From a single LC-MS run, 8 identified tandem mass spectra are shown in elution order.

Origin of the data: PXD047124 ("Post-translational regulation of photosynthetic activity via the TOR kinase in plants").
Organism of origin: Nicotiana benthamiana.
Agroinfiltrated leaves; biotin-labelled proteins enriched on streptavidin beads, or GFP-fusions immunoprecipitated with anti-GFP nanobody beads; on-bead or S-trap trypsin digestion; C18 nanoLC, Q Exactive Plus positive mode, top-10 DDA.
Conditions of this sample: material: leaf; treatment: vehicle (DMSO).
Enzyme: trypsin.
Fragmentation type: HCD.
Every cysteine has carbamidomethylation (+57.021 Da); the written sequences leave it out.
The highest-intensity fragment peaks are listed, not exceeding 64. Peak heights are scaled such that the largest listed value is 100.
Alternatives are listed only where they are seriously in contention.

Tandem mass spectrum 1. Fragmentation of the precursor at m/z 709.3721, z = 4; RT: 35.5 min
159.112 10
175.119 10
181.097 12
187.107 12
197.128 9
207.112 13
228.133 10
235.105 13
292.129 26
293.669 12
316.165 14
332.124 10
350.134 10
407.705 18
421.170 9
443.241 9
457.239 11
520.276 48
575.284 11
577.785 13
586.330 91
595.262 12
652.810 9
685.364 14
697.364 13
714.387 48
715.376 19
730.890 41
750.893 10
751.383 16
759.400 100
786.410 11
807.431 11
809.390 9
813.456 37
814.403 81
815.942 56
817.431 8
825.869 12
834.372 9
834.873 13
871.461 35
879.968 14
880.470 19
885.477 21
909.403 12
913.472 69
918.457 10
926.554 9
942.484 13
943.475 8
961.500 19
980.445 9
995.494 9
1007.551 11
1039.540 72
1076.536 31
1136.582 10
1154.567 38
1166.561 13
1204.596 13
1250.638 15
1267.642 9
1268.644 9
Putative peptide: LGRTGAEEVYQLGPLNEYERIGLEK
Posterior probability: 90%
Cleavages seen: 10 of 24
Labelled peaks:
159.112 10 ?
175.119 10 ?
181.097 12 ?
187.107 12 ?
197.128 9 ?
207.112 13 ?
228.133 10 internal LN
235.105 13 ?
292.129 26 internal YQ
293.669 12 ?
316.165 14 ?
332.124 10 ?
350.134 10 ?
407.705 18 b8^2
421.170 9 ?
443.241 9 ?
457.239 11 b9^2
520.276 48 ?
575.284 11 ?
577.785 13 ?
586.330 91 ?
595.262 12 ?
652.810 9 ?
685.364 14 b7
697.364 13 ?
714.387 48 ?
715.376 19 ?
730.890 41 y12^2
750.893 10 y13-NH3^2
751.383 16 ?
759.400 100 y13^2
786.410 11 a8
807.431 11 y14-NH3^2
809.390 9 ?
813.456 37 ?
814.403 81 b8
815.942 56 y14^2
817.431 8 ?
825.869 12 ?
834.372 9 ?
834.873 13 ?
871.461 35 y15-NH3^2
879.968 14 y15^2
880.470 19 y15^2 M+1
885.477 21 a9
909.403 12 ?
913.472 69 b9
918.457 10 ?
926.554 9 ?
942.484 13 ?
943.475 8 ?
961.500 19 y16^2
980.445 9 ?
995.494 9 ?
1007.551 11 y8
1039.540 72 ?
1076.536 31 b10
1136.582 10 y9
1154.567 38 ?
1166.561 13 ?
1204.596 13 b11
1250.638 15 y10
1267.642 9 ?
1268.644 9 ?

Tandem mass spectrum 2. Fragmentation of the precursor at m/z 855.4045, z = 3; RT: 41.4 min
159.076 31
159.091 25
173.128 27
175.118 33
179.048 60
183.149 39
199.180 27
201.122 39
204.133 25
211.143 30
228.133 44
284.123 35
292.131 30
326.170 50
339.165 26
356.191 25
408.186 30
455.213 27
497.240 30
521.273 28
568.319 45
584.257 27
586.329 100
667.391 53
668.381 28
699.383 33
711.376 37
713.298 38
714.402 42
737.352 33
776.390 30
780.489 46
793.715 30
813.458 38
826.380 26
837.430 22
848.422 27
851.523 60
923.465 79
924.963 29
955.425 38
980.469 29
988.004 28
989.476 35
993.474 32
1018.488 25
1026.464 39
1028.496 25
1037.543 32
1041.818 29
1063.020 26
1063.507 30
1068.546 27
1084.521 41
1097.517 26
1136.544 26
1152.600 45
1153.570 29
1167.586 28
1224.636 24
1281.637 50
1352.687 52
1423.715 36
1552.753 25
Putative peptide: DAPLDEEEIEAAEDDAALVNHIGK
Posterior probability: 90%
Cleavages seen: 11 of 23
Labelled peaks:
159.076 31 a2
159.091 25 ?
173.128 27 ?
175.118 33 ?
179.048 60 ?
183.149 39 ?
199.180 27 ?
201.122 39 ?
204.133 25 y2
211.143 30 ?
228.133 44 ?
284.123 35 b3
292.131 30 ?
326.170 50 internal PLD
339.165 26 ?
356.191 25 ?
408.186 30 ?
455.213 27 internal PLDE
497.240 30 ?
521.273 28 ?
568.319 45 y5
584.257 27 internal PLDEE
586.329 100 ?
667.391 53 y6
668.381 28 ?
699.383 33 ?
711.376 37 ?
713.298 38 internal PLDEEE
714.402 42 ?
737.352 33 ?
776.390 30 ?
780.489 46 ?
793.715 30 ?
813.458 38 ?
826.380 26 ?
837.430 22 ?
848.422 27 ?
851.523 60 y8
923.465 79 ?
924.963 29 ?
955.425 38 ?
980.469 29 ?
988.004 28 ?
989.476 35 ?
993.474 32 ?
1018.488 25 y19-NH3^2
1026.464 39 ?
1028.496 25 ?
1037.543 32 ?
1041.818 29 ?
1063.020 26 ?
1063.507 30 ?
1068.546 27 ?
1084.521 41 y20^2
1097.517 26 ?
1136.544 26 ?
1152.600 45 y11
1153.570 29 ?
1167.586 28 ?
1224.636 24 ?
1281.637 50 y12
1352.687 52 y13
1423.715 36 y14
1552.753 25 y15

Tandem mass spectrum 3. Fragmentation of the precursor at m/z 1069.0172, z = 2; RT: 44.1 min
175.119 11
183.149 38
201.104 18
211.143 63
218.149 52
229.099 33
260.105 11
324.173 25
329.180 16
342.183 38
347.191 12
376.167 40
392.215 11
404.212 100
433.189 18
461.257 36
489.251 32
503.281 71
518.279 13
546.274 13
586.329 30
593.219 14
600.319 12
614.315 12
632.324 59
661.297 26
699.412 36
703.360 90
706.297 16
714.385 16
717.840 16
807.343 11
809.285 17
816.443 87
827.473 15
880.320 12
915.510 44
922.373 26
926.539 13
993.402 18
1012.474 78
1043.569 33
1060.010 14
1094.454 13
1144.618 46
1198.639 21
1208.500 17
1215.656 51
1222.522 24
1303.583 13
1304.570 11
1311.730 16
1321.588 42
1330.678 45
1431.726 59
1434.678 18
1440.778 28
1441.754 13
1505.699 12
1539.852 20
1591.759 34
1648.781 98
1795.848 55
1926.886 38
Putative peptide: LPMFGCTDATQVLAEVGEAK
Posterior probability: 99%
Cleavages seen: 18 of 19
Labelled peaks:
175.119 11 ?
183.149 38 a2
201.104 18 internal PM-CO
211.143 63 b2
218.149 52 y2
229.099 33 internal PM
260.105 11 ?
324.173 25 b3-H2O
329.180 16 y3-H2O
342.183 38 b3
347.191 12 y3
376.167 40 internal PMF
392.215 11 ?
404.212 100 y4
433.189 18 internal PMFG
461.257 36 a4
489.251 32 b4
503.281 71 y5
518.279 13 a5
546.274 13 b5
586.329 30 ?
593.219 14 internal PMFGC
600.319 12 ?
614.315 12 y6-H2O
632.324 59 y6
661.297 26 ?
699.412 36 ?
703.360 90 y7
706.297 16 b6
714.385 16 ?
717.840 16 ?
807.343 11 b7
809.285 17 ?
816.443 87 y8
827.473 15 ?
880.320 12 ?
915.510 44 y9
922.373 26 b8
926.539 13 ?
993.402 18 ?
1012.474 78 y19^2
1043.569 33 y10
1060.010 14 parent-H2O^2
1094.454 13 b10
1144.618 46 y11
1198.639 21 ?
1208.500 17 ?
1215.656 51 y12
1222.522 24 b11
1303.583 13 b12-H2O
1304.570 11 b12-NH3
1311.730 16 ?
1321.588 42 b12
1330.678 45 y13
1431.726 59 y14
1434.678 18 b13
1440.778 28 ?
1441.754 13 ?
1505.699 12 b14
1539.852 20 ?
1591.759 34 y15
1648.781 98 y16
1795.848 55 y17
1926.886 38 y18

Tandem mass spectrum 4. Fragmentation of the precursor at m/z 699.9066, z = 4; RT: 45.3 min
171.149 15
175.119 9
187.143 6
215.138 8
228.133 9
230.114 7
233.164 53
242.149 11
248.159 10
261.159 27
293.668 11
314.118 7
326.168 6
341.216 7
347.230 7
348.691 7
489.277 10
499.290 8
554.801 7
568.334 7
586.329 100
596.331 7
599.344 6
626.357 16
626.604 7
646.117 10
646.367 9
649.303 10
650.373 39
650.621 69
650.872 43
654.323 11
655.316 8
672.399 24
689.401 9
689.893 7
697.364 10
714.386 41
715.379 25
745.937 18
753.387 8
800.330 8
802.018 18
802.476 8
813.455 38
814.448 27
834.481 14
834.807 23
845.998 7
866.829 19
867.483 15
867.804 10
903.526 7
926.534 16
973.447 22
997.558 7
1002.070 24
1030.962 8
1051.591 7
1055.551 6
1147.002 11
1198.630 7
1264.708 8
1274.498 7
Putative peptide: VVPPSSKVPTNSLLIENFLRPFTLK
Posterior probability: 90%
Cleavages seen: 11 of 24
Labelled peaks:
171.149 15 a2
175.119 9 ?
187.143 6 ?
215.138 8 ?
228.133 9 ?
230.114 7 ?
233.164 53 ?
242.149 11 ?
248.159 10 ?
261.159 27 ?
293.668 11 ?
314.118 7 ?
326.168 6 ?
341.216 7 y8^3
347.230 7 ?
348.691 7 ?
489.277 10 ?
499.290 8 ?
554.801 7 ?
568.334 7 y9^2
586.329 100 ?
596.331 7 ?
599.344 6 ?
626.357 16 ?
626.604 7 ?
646.117 10 ?
646.367 9 ?
649.303 10 ?
650.373 39 y23^4
650.621 69 y23^4 M+1
650.872 43 y23^4 M+2
654.323 11 ?
655.316 8 ?
672.399 24 ?
689.401 9 y11^2
689.893 7 ?
697.364 10 ?
714.386 41 ?
715.379 25 ?
745.937 18 y12^2
753.387 8 ?
800.330 8 ?
802.018 18 ?
802.476 8 y13^2
813.455 38 ?
814.448 27 ?
834.481 14 y22^3
834.807 23 ?
845.998 7 y14^2
866.829 19 y23^3
867.483 15 ?
867.804 10 ?
903.526 7 ?
926.534 16 ?
973.447 22 ?
997.558 7 ?
1002.070 24 y17^2
1030.962 8 ?
1051.591 7 y18^2
1055.551 6 ?
1147.002 11 ?
1198.630 7 ?
1264.708 8 y10
1274.498 7 ?

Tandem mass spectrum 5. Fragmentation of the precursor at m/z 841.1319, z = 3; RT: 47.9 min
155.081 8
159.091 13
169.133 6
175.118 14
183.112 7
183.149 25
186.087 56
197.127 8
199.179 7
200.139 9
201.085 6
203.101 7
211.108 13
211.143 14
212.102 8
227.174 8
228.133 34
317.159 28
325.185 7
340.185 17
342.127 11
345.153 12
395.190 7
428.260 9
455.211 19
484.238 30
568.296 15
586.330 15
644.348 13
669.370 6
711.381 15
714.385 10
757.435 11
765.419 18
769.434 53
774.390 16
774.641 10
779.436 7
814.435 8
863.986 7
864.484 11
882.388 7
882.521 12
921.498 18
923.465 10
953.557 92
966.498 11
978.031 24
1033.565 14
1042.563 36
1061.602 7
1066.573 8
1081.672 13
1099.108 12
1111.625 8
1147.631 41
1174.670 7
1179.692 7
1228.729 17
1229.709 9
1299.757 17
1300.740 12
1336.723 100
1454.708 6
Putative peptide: INPLELDNEALAFKPVLGPMLAR
Posterior probability: 99%
Cleavages seen: 12 of 22
Labelled peaks:
155.081 8 ?
159.091 13 ?
169.133 6 ?
175.118 14 y1
183.112 7 ?
183.149 25 ?
186.087 56 ?
197.127 8 ?
199.179 7 ?
200.139 9 a2
201.085 6 ?
203.101 7 ?
211.108 13 b2-NH3
211.143 14 ?
212.102 8 ?
227.174 8 ?
228.133 34 b2
317.159 28 ?
325.185 7 b3
340.185 17 internal PLE
342.127 11 ?
345.153 12 ?
395.190 7 ?
428.260 9 ?
455.211 19 ?
484.238 30 ?
568.296 15 internal PLELD
586.330 15 ?
644.348 13 y6
669.370 6 ?
711.381 15 ?
714.385 10 ?
757.435 11 y7
765.419 18 y21^3
769.434 53 ?
774.390 16 ?
774.641 10 ?
779.436 7 ?
814.435 8 ?
863.986 7 y16^2
864.484 11 y16^2 M+1
882.388 7 ?
882.521 12 ?
921.498 18 y17^2
923.465 10 ?
953.557 92 y9
966.498 11 ?
978.031 24 y18^2
1033.565 14 y19-H2O^2
1042.563 36 y19^2
1061.602 7 ?
1066.573 8 ?
1081.672 13 ?
1099.108 12 y20^2
1111.625 8 ?
1147.631 41 y21^2
1174.670 7 ?
1179.692 7 ?
1228.729 17 y11
1229.709 9 ?
1299.757 17 y12
1300.740 12 ?
1336.723 100 ?
1454.708 6 ?

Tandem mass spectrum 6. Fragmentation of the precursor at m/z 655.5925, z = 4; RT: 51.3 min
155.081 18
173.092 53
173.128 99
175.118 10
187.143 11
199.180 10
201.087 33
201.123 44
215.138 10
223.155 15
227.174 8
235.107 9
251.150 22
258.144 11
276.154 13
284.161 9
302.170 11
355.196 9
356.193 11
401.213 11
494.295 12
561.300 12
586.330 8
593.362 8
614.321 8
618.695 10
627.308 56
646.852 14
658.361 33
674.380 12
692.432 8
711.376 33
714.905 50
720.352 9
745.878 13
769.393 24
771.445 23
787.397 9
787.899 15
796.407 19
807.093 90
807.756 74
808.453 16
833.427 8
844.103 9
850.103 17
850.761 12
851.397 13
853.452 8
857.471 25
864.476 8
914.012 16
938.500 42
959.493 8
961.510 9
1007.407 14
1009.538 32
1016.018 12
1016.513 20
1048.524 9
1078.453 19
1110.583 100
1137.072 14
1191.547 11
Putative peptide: AELDRFCDALISIREEIAQIEK
Posterior probability: 99%
Cleavages seen: 11 of 21
Labelled peaks:
155.081 18 ?
173.092 53 a2
173.128 99 ?
175.118 10 ?
187.143 11 ?
199.180 10 ?
201.087 33 b2
201.123 44 ?
215.138 10 ?
223.155 15 ?
227.174 8 ?
235.107 9 ?
251.150 22 ?
258.144 11 y2-H2O
276.154 13 y2
284.161 9 ?
302.170 11 ?
355.196 9 ?
356.193 11 ?
401.213 11 ?
494.295 12 ?
561.300 12 ?
586.330 8 ?
593.362 8 ?
614.321 8 ?
618.695 10 ?
627.308 56 ?
646.852 14 ?
658.361 33 y11^2
674.380 12 ?
692.432 8 ?
711.376 33 ?
714.905 50 y12^2
720.352 9 ?
745.878 13 ?
769.393 24 y19^3
771.445 23 y13^2
787.397 9 ?
787.899 15 ?
796.407 19 ?
807.093 90 y20^3
807.756 74 ?
808.453 16 ?
833.427 8 ?
844.103 9 ?
850.103 17 y21^3
850.761 12 ?
851.397 13 ?
853.452 8 ?
857.471 25 ?
864.476 8 y15^2
914.012 16 ?
938.500 42 ?
959.493 8 y8
961.510 9 ?
1007.407 14 b8
1009.538 32 ?
1016.018 12 ?
1016.513 20 b17^2
1048.524 9 ?
1078.453 19 b9
1110.583 100 ?
1137.072 14 ?
1191.547 11 b10
Looks chimeric with: TVTAMDVVYALK, 2+, precursor 655.86. Ions: b2 201.12, b3 302.17, y4 494.30, y5 593.36, y6 692.43, y8 938.50, y9 1009.54, y10 1110.58

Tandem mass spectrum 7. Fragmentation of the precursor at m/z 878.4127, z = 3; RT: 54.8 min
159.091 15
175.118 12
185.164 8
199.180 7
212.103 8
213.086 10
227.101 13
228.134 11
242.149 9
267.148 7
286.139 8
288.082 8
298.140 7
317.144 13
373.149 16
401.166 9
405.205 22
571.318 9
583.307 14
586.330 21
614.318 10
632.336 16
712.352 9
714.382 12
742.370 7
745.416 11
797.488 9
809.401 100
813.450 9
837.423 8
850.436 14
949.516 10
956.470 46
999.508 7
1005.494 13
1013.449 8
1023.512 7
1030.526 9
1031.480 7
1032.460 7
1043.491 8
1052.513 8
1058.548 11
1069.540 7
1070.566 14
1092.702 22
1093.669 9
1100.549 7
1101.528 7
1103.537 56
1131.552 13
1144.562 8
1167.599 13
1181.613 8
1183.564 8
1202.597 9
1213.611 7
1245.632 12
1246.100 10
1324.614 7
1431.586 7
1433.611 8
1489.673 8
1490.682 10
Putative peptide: AWDWSQSGLLGDDVFFPESTFTK
Posterior probability: 90%
Cleavages seen: 8 of 22
Labelled peaks:
159.091 15 W immonium
175.118 12 ?
185.164 8 ?
199.180 7 ?
212.103 8 ?
213.086 10 ?
227.101 13 ?
228.134 11 ?
242.149 9 ?
267.148 7 ?
286.139 8 internal LGD
288.082 8 internal GDD
298.140 7 ?
317.144 13 ?
373.149 16 b3
401.166 9 internal LGDD
405.205 22 y7^2
571.318 9 ?
583.307 14 y5
586.330 21 ?
614.318 10 ?
632.336 16 ?
712.352 9 y6
714.382 12 ?
742.370 7 ?
745.416 11 ?
797.488 9 ?
809.401 100 y7
813.450 9 ?
837.423 8 ?
850.436 14 ?
949.516 10 ?
956.470 46 y8
999.508 7 ?
1005.494 13 ?
1013.449 8 b9-H2O
1023.512 7 ?
1030.526 9 ?
1031.480 7 ?
1032.460 7 ?
1043.491 8 ?
1052.513 8 ?
1058.548 11 ?
1069.540 7 ?
1070.566 14 ?
1092.702 22 ?
1093.669 9 ?
1100.549 7 ?
1101.528 7 ?
1103.537 56 y9
1131.552 13 ?
1144.562 8 ?
1167.599 13 ?
1181.613 8 ?
1183.564 8 ?
1202.597 9 y10
1213.611 7 ?
1245.632 12 ?
1246.100 10 ?
1324.614 7 ?
1431.586 7 ?
1433.611 8 ?
1489.673 8 y13
1490.682 10 y13 M+1

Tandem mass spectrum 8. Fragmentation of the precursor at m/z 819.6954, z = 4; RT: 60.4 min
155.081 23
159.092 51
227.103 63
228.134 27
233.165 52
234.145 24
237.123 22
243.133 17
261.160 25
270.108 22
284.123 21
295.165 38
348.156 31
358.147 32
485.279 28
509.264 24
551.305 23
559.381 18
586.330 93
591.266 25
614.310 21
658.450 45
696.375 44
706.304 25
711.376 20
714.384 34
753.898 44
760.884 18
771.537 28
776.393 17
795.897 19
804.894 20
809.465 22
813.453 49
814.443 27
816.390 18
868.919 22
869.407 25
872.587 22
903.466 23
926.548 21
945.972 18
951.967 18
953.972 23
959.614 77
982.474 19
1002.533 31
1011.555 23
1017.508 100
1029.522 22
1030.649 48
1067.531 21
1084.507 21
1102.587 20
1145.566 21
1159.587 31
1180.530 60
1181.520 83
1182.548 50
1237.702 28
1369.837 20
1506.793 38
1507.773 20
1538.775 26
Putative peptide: FIDNTDPAGIDHQIAQLGPELASTLVIVISK
Posterior probability: 90%
Cleavages seen: 13 of 30
Labelled peaks:
155.081 23 ?
159.092 51 ?
227.103 63 ?
228.134 27 ?
233.165 52 a2
234.145 24 y2
237.123 22 ?
243.133 17 ?
261.160 25 b2
270.108 22 ?
284.123 21 internal DPA
295.165 38 ?
348.156 31 ?
358.147 32 ?
485.279 28 ?
509.264 24 ?
551.305 23 ?
559.381 18 y5
586.330 93 ?
591.266 25 ?
614.310 21 ?
658.450 45 y6
696.375 44 ?
706.304 25 b6
711.376 20 ?
714.384 34 ?
753.898 44 ?
760.884 18 ?
771.537 28 y7
776.393 17 ?
795.897 19 ?
804.894 20 b15^2
809.465 22 ?
813.453 49 ?
814.443 27 ?
816.390 18 ?
868.919 22 b16^2
869.407 25 ?
872.587 22 y8
903.466 23 ?
926.548 21 y18^2
945.972 18 ?
951.967 18 ?
953.972 23 b18^2
959.614 77 y9
982.474 19 ?
1002.533 31 ?
1011.555 23 ?
1017.508 100 ?
1029.522 22 ?
1030.649 48 y10
1067.531 21 ?
1084.507 21 ?
1102.587 20 ?
1145.566 21 ?
1159.587 31 ?
1180.530 60 ?
1181.520 83 ?
1182.548 50 ?
1237.702 28 ?
1369.837 20 y13
1506.793 38 ?
1507.773 20 ?
1538.775 26 ?